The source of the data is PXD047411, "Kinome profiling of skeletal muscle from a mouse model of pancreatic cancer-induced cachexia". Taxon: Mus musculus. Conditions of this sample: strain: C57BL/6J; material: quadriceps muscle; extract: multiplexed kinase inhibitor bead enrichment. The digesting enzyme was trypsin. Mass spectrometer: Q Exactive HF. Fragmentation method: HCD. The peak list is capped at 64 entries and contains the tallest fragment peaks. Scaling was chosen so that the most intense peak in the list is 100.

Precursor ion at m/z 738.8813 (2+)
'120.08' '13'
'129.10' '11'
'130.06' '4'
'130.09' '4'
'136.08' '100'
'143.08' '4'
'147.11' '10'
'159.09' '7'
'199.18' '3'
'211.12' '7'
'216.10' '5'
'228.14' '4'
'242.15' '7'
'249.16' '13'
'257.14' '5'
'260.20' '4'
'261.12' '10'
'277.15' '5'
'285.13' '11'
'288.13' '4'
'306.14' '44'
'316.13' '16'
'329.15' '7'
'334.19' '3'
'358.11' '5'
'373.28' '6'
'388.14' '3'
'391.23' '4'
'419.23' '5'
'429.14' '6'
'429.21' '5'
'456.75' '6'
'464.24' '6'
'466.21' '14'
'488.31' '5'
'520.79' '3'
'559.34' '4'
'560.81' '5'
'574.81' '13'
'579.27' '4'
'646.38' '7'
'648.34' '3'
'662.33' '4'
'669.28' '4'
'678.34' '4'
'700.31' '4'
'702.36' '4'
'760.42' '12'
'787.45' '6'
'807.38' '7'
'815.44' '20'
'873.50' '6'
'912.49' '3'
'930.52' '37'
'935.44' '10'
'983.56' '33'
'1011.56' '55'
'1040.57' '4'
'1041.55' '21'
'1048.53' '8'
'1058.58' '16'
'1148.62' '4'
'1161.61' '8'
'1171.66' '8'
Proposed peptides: {"ARPEFTLPVHFY": "99%"}
Mods: none; Molecular formula: C72H101N17O17; Precursor error: -5.5 ppm; Intensity explained: 44%; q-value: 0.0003; Measured neutral mass: 1475.748 Da; Specificity: one end was not made by the enzyme
Assignments: [(329.15, "y2"), (466.21, "y3"), (662.33, "y5"), (228.14, "b2"), (702.36, "b6"), (815.44, "b7"), (912.49, "b8"), (456.75, "b8(2+)"), (1011.56, "b9"), (1148.62, "b10"), (574.81, "b10(2+)"), (648.34, "b11(2+)"), (211.12, "b2-NH3"), (787.45, "a7"), (983.56, "a9"), (334.19, "int PVH"), (120.08, "immonium F"), (136.08, "immonium Y")]